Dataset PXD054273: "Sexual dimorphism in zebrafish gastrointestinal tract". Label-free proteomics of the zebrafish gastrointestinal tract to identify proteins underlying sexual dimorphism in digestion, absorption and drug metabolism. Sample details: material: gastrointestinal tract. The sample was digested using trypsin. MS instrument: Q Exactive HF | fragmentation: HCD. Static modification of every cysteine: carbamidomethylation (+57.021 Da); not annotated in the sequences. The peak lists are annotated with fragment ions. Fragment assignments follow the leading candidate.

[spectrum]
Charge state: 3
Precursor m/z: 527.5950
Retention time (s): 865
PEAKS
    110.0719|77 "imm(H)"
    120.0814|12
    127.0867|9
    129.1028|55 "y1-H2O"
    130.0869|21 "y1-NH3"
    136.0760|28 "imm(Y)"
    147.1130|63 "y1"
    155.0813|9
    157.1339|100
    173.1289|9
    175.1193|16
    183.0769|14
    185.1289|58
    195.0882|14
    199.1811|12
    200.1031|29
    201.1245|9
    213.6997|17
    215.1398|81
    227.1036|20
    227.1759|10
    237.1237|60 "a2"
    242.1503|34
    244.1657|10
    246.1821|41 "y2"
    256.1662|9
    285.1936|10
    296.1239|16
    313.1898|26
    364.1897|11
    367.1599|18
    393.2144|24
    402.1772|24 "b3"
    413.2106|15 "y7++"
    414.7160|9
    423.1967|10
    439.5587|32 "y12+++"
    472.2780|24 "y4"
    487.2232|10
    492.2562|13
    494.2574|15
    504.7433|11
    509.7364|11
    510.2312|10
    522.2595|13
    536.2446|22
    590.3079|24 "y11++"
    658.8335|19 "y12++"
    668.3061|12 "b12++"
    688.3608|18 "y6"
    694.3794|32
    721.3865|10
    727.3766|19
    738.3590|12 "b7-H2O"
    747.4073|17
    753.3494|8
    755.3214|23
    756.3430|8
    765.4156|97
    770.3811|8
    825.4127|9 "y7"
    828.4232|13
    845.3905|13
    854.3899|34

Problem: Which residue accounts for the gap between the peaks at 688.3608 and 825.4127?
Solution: The separation is 137.0519, consistent with histidine (H) at residue mass 137.0589.

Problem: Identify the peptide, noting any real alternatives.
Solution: TYHGPSIHSEPEVK
Estimated probability: 99%